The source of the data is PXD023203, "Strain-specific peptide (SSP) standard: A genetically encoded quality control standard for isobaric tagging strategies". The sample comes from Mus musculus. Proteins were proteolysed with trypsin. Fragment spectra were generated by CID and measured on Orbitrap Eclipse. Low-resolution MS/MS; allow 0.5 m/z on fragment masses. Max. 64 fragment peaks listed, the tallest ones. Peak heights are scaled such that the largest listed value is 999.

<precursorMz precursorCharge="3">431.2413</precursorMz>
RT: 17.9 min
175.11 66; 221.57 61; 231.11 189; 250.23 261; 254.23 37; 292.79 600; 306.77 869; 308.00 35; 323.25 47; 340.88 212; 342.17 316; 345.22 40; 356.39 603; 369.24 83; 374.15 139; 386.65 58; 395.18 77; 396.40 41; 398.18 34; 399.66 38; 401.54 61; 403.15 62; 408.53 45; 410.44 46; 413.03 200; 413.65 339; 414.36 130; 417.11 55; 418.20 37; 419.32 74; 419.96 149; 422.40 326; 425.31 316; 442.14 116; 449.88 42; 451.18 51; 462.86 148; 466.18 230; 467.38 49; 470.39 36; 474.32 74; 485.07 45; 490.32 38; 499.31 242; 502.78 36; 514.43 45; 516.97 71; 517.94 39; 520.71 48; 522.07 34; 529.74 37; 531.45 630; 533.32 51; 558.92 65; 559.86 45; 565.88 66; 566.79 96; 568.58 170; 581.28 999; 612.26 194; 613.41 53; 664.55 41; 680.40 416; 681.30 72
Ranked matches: {"[TMTpro]-HGLVN[Deamidated]AGYR": 0.95}
Mods: a TMTpro tag on the N-terminus and deamidation on N5; Monoisotopic mass: 1290.7005 Da; Error: +1.2 ppm; Share of listed intensity explained: 52%; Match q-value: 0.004; Organism: Mus musculus; Precursor neutral mass: 1290.702 Da; Residues whose order the peaks leave open: G7-Y8
Identified fragments: 175.11 = y1 | 250.23 = b2++ | 306.77 = b3++ | 340.88 = y6++ | 356.39 = b4++ | 395.18 = y3 | 413.65 = b5++ | 425.31 = precursor-H2O+++ | 442.14 = b1 | 466.18 = y4 | 467.38 = y4 iso1 | 499.31 = b2 | 581.28 = y5 | 612.26 = b3 | 613.41 = b3 iso1 | 680.40 = y6 | 681.30 = y6 iso1